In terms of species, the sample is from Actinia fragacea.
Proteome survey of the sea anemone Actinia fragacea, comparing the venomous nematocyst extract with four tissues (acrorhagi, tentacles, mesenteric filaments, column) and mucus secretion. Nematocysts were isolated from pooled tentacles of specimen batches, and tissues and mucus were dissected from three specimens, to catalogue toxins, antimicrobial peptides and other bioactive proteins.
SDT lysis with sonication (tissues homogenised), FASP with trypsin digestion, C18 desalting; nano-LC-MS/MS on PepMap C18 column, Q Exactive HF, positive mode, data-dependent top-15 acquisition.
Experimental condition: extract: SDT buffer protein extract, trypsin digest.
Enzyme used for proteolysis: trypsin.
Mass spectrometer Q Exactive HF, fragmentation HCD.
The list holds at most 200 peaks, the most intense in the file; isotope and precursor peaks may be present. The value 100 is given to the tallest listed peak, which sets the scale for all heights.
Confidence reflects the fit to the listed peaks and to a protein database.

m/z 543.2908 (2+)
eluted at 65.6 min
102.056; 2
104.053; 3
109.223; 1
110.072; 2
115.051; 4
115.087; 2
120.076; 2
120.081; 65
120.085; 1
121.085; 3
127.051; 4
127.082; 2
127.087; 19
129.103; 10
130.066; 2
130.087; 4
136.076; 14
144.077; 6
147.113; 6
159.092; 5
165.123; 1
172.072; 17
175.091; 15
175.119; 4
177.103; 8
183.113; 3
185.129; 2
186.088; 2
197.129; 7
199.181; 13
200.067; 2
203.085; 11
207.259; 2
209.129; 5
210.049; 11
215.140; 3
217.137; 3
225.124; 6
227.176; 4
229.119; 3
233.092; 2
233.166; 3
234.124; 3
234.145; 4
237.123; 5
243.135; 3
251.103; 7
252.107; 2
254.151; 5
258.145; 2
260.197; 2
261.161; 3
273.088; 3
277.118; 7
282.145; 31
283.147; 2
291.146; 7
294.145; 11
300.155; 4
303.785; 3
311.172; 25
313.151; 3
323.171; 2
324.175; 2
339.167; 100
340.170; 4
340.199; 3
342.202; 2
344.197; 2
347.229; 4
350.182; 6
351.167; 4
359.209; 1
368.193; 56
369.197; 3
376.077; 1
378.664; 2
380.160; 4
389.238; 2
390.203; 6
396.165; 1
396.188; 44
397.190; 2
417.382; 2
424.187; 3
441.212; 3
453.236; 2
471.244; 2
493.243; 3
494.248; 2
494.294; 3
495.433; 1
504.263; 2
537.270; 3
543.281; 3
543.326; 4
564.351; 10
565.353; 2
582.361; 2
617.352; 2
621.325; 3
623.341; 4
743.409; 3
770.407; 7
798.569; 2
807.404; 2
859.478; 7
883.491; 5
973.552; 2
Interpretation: AMLFEFISK, 0.99
Formula: C52H80N10O13S | Error: +4.0 ppm | Intensity explained: 20% | Bond coverage: 7 of 8 | Protein match: dynamin GTPase (LOC116296181, A0A6P8I518) | Protein positions: 158-166 | Stretches of unproven order: A1-M2
Interpreted peaks:
102.056 immonium E
104.053 immonium M
120.081 immonium F
121.085 immonium F isotope
129.103 y1-H2O
130.087 y1-NH3
147.113 y1
175.091 a2
203.085 b2
234.145 y2
347.229 y3
494.294 y4
623.341 y5
770.407 y6
883.491 y7